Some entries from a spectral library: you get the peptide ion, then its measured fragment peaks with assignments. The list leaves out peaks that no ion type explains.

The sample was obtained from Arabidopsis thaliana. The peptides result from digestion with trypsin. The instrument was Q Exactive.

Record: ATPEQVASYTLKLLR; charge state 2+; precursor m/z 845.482
355.160 297 internal-PEQ
454.233 78 internal-PEQV
646.392 68 y11^2+
750.931 125 y13-NH3^2+
759.439 852 y13^2+
809.969 57 y14^2+
906.580 101 y7
993.620 399 y8
1064.650 999 y9
1163.719 528 y10
1291.776 258 y11
1420.818 136 y12
1517.886 332 y13
P(correct): 99%